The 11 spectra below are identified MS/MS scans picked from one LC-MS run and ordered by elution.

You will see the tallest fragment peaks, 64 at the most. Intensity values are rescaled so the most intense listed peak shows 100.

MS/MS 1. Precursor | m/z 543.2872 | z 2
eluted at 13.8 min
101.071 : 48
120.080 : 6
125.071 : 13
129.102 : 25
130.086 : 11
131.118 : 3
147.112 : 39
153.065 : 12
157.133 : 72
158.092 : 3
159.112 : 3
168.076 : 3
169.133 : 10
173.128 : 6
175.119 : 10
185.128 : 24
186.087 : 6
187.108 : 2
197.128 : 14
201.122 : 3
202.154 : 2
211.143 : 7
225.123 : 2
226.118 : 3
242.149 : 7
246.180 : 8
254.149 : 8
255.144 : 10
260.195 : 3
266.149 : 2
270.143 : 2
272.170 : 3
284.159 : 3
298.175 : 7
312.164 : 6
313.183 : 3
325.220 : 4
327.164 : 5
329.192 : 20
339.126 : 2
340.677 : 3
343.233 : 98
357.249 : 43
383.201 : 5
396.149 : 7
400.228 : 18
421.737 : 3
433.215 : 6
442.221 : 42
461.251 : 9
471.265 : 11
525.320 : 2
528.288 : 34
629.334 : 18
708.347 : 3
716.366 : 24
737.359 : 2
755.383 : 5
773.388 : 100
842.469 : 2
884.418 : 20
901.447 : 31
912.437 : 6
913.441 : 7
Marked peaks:
101.071	imm(Q)
157.133	a2
158.092	y1-NH3
175.119	y1
185.128	b2
186.087	QG internal
226.118	AGP internal
242.149	LQ internal
255.144	y2-NH3
272.170	y2
312.164	y3-NH3
313.183	b3
329.192	y3
383.201	y4-NH3
400.228	y4
442.221	y10-H2O^2
471.265	y5
528.288	y6
629.334	y7
716.366	y8
755.383	y9-H2O
773.388	y9
884.418	y10-NH3
901.447	y10
Candidate: ALQGSTGAAGPR (confident)

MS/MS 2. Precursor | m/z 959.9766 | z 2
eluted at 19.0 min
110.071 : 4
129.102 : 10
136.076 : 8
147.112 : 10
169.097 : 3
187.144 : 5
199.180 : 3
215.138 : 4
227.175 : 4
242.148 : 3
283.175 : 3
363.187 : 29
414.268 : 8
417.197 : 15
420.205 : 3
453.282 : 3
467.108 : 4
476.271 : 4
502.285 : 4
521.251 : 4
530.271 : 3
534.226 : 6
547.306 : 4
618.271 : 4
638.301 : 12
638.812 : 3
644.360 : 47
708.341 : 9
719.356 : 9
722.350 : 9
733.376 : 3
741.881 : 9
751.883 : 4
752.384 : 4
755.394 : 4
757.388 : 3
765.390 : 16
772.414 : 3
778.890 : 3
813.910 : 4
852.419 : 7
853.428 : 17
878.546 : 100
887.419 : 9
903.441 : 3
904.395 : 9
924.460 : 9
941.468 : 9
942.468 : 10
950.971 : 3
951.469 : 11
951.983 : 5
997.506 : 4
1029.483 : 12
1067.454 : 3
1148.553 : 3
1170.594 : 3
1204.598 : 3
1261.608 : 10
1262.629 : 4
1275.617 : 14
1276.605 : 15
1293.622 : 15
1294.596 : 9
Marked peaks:
110.071	imm(H)
129.102	y1-H2O
147.112	y1
187.144	a2
215.138	b2
363.187	y3
417.197	b4
476.271	y4
547.306	y5
638.301	b12^2
644.360	y6
722.350	b14^2
751.883	y14^2
752.384	y14^2+i
755.394	y7-NH3
772.414	y7
778.890	b15^2
852.419	b8
903.441	y17^2
950.971	prec-H2O^2
951.469	prec-NH3^2
1204.598	y11
Candidate: LTSDIQGHASHQPAISEK (fairly confident)

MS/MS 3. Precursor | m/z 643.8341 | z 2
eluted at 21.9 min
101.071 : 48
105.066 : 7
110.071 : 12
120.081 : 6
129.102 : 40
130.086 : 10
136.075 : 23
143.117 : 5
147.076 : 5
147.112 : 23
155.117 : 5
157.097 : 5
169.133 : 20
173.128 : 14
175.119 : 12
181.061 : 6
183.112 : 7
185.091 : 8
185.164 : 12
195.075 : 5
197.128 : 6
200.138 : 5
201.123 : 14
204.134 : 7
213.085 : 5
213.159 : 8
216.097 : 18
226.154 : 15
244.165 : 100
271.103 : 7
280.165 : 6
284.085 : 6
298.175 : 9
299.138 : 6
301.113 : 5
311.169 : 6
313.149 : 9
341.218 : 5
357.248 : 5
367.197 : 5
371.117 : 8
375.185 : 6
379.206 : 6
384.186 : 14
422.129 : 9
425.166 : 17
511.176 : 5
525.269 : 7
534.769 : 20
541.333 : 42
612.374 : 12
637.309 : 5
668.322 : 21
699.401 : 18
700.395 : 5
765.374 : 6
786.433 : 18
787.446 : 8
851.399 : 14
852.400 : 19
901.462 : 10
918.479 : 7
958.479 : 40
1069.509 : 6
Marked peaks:
101.071	imm(Q)
129.102	y1-H2O
130.086	y1-NH3
147.112	y1
157.097	PS-CO internal
173.128	a2
183.112	b2-H2O
185.091	PS internal
201.123	b2
216.097	SQ internal
226.154	y2-H2O
244.165	y2
298.175	y6-NH3^2
301.113	QGD internal
311.169	b3-H2O
357.248	y3
534.769	y11-H2O^2
541.333	y5
612.374	y6
699.401	y7
786.433	y8
901.462	y9
958.479	y10
1069.509	y11-NH3
Candidate: LSQGDSSAPSLPK (confident)

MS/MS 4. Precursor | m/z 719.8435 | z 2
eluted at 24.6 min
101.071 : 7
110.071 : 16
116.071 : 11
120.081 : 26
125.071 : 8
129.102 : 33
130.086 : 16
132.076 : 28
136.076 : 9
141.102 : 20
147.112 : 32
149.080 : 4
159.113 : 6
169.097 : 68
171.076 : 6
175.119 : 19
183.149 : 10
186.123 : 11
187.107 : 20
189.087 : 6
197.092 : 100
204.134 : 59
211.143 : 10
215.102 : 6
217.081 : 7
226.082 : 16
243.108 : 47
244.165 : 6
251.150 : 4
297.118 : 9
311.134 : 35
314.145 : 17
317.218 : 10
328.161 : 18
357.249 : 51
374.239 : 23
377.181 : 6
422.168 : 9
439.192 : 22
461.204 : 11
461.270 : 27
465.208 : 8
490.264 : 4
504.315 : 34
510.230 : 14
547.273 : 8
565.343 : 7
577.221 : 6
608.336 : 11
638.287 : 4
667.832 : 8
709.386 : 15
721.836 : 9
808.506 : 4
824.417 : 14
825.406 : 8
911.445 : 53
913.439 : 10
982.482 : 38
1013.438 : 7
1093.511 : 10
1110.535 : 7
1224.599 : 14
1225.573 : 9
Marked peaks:
101.071	imm(Q)
116.071	a1
120.081	imm(F)
129.102	y1-H2O
130.086	y1-NH3
147.112	y1
186.123	y2-H2O
187.107	a2
189.087	DT-CO internal
197.092	b2-H2O
204.134	y2
215.102	b2
217.081	DT internal
243.108	NQ internal
311.134	b3-H2O
314.145	ANQ internal
317.218	y3
374.239	y4
439.192	b4-H2O
461.270	y5
510.230	b5-H2O
608.336	y6
709.386	y7
824.417	y8
911.445	y9
982.482	y10
1093.511	y11-NH3
1110.535	y11
Candidate: [Acetyl]-TANQASDTFSGIGK (confident)

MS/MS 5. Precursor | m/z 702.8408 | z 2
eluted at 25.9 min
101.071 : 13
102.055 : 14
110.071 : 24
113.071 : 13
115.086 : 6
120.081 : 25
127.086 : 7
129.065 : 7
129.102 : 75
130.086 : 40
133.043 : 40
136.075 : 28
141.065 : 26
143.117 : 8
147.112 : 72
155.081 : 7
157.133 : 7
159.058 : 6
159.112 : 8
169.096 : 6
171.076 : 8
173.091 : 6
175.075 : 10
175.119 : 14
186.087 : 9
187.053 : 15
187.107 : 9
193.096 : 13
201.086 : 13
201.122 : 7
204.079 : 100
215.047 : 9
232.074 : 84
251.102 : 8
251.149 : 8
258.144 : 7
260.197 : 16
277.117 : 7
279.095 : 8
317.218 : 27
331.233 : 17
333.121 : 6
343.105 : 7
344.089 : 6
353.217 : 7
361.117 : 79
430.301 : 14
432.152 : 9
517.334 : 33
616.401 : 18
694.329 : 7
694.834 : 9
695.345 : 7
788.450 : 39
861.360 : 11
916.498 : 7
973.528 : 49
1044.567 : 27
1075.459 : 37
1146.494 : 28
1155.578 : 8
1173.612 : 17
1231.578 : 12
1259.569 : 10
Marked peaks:
101.071	imm(Q)
102.055	imm(E)
129.065	AG internal
129.102	y1-H2O
130.086	y1-NH3
133.043	a1
147.112	y1
159.112	VS-CO internal
169.096	VS-H2O internal
173.091	AE-CO internal
186.087	GQ internal
187.107	VS internal
201.086	AE internal
201.122	SI internal
204.079	a2
232.074	b2
258.144	SIG internal
260.197	y2
317.218	y3
333.121	a3
343.105	b3-H2O
361.117	b3
430.301	y4
432.152	b4
517.334	y5
616.401	y6
694.329	prec-NH3^2
694.834	prec-NH3^2+i
788.450	y8
973.528	y10
1044.567	y11
1173.612	y12
Candidate: C[Carbamidomethyl]AEAGQGDVSIGIK (confident)

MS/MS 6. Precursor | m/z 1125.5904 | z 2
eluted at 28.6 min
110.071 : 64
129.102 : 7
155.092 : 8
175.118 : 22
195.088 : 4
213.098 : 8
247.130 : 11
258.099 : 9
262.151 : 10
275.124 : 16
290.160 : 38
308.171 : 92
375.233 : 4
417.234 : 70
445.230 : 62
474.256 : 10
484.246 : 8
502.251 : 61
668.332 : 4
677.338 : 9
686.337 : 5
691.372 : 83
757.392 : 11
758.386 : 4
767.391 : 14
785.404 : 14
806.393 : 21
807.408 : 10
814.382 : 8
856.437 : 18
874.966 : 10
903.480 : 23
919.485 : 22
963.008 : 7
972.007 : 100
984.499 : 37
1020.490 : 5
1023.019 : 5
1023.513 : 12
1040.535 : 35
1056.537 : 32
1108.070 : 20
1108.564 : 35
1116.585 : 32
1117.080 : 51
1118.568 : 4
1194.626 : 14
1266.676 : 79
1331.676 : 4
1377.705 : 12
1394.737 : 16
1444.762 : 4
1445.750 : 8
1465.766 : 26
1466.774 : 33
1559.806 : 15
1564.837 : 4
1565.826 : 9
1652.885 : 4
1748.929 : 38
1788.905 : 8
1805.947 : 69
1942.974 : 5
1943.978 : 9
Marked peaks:
110.071	imm(H)
175.118	y1
195.088	HG internal
247.130	HH-CO internal
262.151	y2
275.124	HH internal
290.160	b3-H2O
308.171	b3
375.233	y3
417.234	a4
445.230	b4
474.256	a5
502.251	b5
668.332	b7-H2O
686.337	b7
691.372	y6
767.391	b8-H2O
785.404	b8
806.393	y7
856.437	b9
874.966	y16^2
903.480	y17^2
919.485	y8
963.008	y18-H2O^2
972.007	y18^2
984.499	b10
1040.535	y19^2
1056.537	y9
1116.585	prec-H2O^2
1117.080	prec-NH3^2
1194.626	b12
1266.676	y11
1377.705	y12-NH3
1394.737	y12
1465.766	y13
1466.774	y13+i
1559.806	b15
1564.837	y14
1748.929	y16
1788.905	y17-NH3
1805.947	y17
Candidate: GIHHGPSVAQPIHLDSTQLSR (confident)

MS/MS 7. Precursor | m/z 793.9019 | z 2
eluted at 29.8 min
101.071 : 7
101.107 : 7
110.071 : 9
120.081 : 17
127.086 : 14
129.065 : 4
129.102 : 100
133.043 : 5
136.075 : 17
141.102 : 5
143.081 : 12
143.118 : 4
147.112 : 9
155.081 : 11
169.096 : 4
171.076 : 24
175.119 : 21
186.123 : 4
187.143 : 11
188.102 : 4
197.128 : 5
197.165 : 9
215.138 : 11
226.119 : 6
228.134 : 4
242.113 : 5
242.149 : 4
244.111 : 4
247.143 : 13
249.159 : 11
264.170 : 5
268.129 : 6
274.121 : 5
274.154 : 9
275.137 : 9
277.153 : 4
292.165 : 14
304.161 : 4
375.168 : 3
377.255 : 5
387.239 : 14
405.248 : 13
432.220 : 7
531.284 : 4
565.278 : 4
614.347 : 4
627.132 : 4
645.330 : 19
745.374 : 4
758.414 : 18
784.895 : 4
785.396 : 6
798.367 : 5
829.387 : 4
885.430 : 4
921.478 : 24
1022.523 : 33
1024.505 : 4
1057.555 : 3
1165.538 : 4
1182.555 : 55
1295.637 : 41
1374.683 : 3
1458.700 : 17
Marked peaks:
101.071	imm(Q)
101.107	a1
133.043	imm(C(cam))
136.075	imm(Y)
175.119	y1
228.134	IN internal
249.159	YI-CO internal
264.170	a2
274.121	IC[Carbamidomethyl] internal
274.154	b2-H2O
275.137	b2-NH3
277.153	YI internal
292.165	b2
304.161	y2
375.168	IC[Carbamidomethyl]T internal
377.255	a3
387.239	b3-H2O
405.248	b3
432.220	y3
531.284	y4
565.278	b4
645.330	y5
758.414	y6
784.895	prec-H2O^2
785.396	prec-NH3^2
829.387	b6
921.478	y7
1022.523	y8
1165.538	y9-NH3
1182.555	y9
1295.637	y10
1458.700	y11
Candidate: KYIC[Carbamidomethyl]TYINVQER (confident)

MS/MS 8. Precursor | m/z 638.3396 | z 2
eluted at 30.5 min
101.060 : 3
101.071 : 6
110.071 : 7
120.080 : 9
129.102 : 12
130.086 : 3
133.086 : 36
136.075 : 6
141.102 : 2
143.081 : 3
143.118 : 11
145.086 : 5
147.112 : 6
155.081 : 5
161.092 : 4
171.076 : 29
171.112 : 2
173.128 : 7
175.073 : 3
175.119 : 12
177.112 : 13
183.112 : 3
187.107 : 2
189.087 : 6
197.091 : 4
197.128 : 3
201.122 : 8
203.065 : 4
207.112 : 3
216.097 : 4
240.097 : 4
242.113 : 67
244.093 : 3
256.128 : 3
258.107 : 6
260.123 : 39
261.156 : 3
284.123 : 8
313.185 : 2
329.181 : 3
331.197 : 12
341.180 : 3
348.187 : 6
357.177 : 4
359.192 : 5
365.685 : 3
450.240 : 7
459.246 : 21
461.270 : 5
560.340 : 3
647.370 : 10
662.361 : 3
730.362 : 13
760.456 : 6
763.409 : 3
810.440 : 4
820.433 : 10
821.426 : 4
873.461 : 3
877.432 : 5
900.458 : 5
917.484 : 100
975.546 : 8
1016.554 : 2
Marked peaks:
143.118	AV-CO internal
155.081	PG internal
161.092	a2
171.076	b2-H2O
171.112	AV internal
175.119	y1
189.087	b2
197.128	VP internal
242.113	b3-H2O
256.128	PGT internal
260.123	b3
331.197	a4
341.180	b4-H2O
359.192	b4
450.240	y8-H2O^2
459.246	y8^2
662.361	y5
763.409	y6
820.433	y7
900.458	y8-NH3
917.484	y8
1016.554	y9
Candidate: TSAVPGTC[Carbamidomethyl]LTIR (confident)

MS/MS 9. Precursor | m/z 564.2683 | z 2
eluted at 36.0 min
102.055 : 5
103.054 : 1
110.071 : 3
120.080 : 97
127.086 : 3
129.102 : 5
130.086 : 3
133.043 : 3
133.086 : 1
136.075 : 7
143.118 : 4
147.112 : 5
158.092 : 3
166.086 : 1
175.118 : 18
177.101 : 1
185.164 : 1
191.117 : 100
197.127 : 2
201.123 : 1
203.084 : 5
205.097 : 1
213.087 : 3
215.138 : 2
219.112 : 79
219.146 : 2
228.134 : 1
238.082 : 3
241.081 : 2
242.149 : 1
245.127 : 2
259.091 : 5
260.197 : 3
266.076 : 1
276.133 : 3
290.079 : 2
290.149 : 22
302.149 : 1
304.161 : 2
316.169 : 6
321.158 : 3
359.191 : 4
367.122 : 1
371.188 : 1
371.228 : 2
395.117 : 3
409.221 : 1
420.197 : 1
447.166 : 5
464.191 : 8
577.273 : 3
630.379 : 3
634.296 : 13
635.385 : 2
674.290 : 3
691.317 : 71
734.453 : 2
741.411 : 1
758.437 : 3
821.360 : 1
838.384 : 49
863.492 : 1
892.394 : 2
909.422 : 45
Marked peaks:
102.055	imm(E)
120.080	imm(F)
133.043	imm(C(cam))
158.092	y1-NH3
175.118	y1
177.101	FG-CO internal
191.117	a2
205.097	FG internal
219.112	b2
228.134	GGL internal
276.133	AFG internal
290.079	C[Carbamidomethyl]E internal
290.149	b3
304.161	y2
447.166	y3-NH3
464.191	y3
577.273	y4
634.296	y5
674.290	y6-NH3
691.317	y6
821.360	y7-NH3
838.384	y7
892.394	y8-NH3
909.422	y8
Candidate: AFAFGGLC[Carbamidomethyl]ER (confident)

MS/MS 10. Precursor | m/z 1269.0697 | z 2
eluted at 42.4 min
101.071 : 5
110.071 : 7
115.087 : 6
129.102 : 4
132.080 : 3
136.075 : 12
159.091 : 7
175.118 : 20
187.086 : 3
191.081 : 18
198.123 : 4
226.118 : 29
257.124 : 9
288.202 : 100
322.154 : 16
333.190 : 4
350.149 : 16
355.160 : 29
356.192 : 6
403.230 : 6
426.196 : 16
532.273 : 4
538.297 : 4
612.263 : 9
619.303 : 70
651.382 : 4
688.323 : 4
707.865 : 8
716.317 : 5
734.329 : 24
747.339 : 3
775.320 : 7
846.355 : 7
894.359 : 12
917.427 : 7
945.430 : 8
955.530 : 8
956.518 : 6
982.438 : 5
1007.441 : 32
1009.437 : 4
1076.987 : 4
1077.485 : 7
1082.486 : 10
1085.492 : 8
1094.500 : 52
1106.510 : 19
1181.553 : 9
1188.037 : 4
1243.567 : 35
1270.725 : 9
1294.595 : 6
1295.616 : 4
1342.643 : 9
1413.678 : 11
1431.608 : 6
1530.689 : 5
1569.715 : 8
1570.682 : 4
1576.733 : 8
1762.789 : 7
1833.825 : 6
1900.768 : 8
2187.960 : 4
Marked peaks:
101.071	imm(Q)
110.071	imm(H)
136.075	imm(Y)
159.091	imm(W)
175.118	y1
198.123	PQ-CO internal
226.118	PQ internal
288.202	y2
322.154	a2
350.149	b2
355.160	PQE internal
403.230	y3
426.196	PQEA internal
532.273	y4
612.263	PQEAGE internal
619.303	y5
716.317	b12^2
734.329	y6
894.359	y7
917.427	y16^2
1007.441	y8
1085.492	y19-H2O^2
1094.500	y19^2
1106.510	y9
1243.567	y10
1342.643	y11
1413.678	y12
1431.608	b12
1530.689	b13
1576.733	y13
1762.789	y15
1833.825	y16
2187.960	y19
Candidate: YWPQEAGEYAVHVLC[Carbamidomethyl]N[Deamidated]SEDIR (confident)

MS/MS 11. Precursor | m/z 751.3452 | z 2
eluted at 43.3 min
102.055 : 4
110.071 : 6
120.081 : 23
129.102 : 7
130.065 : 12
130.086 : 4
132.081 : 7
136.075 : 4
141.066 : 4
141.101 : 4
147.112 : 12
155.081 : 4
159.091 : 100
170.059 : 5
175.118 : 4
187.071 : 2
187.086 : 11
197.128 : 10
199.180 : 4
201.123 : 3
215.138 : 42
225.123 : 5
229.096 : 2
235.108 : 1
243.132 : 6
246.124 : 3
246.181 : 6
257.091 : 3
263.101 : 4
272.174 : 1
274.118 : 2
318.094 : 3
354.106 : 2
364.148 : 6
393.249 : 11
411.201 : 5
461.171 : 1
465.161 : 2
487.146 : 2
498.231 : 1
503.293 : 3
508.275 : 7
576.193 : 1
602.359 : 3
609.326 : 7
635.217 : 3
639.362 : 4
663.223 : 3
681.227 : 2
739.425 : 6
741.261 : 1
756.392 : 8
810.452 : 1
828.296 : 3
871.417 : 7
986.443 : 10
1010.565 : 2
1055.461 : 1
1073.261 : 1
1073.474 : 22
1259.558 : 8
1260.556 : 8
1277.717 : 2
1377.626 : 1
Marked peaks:
102.055	a1
120.081	imm(F)
129.102	y1-H2O
130.086	y1-NH3
147.112	y1
159.091	imm(W)
215.138	a2
225.123	b2-H2O
235.108	DF-CO internal
243.132	b2
246.124	WS-CO internal
246.181	y2
263.101	DF internal
274.118	WS internal
318.094	SDD internal
364.148	DFT internal
393.249	y3
411.201	b3-H2O
465.161	SDDF internal
498.231	b4-H2O
508.275	y4
609.326	y5
756.392	y6
871.417	y7
986.443	y8
1055.461	y9-H2O
1073.474	y9
1259.558	y10
1260.556	y10+i
Candidate: ELWSDDFTDFVK (confident)

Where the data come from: The specimen is from Homo sapiens. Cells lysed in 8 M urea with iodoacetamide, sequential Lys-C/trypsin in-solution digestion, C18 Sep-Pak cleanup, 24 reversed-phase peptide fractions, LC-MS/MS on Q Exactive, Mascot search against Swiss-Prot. Recorded for this sample: run type: fraction series; strain: MHCC97H; material: cells; health: hepatocellular carcinoma; method: Q Exactive, data-dependent LC-MS/MS. Acquired with HCD fragmentation.